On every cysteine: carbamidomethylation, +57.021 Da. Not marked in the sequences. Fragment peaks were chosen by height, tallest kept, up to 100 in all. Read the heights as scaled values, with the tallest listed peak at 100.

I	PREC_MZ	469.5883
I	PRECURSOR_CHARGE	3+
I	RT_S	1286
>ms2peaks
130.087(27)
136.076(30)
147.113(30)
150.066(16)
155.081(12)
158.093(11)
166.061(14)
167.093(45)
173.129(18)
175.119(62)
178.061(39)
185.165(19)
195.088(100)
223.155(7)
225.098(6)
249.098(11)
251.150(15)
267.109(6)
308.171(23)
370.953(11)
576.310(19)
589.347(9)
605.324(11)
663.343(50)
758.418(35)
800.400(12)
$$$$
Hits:
1) GHLVSIHSSSLNR (high, 99%)
Elemental formula: C59H99N21O19
Theoretical neutral mass: 1405.7426 Da
Mass error: +0.3 ppm
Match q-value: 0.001
From protein: C-type lectin domain-containing protein (LOC100147109, A0A3Q2I1Y5)
Taxon: Equus caballus
Order not shown by the fragments: G1-H2, V4-I6, S9-N12
Fragment ions:
y(1)-NH3: 158.093
a(2): 167.093
y(1): 175.119
b(2): 195.088
internal HL-CO: 223.155
internal HS: 225.098
internal HL: 251.150
b(3): 308.171
y(5): 576.310
b(6)-H2O: 589.347
y(6): 663.343
y(7): 800.400

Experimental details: The sample under study is from Equus caballus. Recorded for this sample: material: synovial fluid; health: healthy; collection: post mortem, abattoir; extract: ProteoMiner low-abundance protein enrichment, on-bead tryptic digest. Proteolytic enzyme: trypsin. The data come from Q Exactive.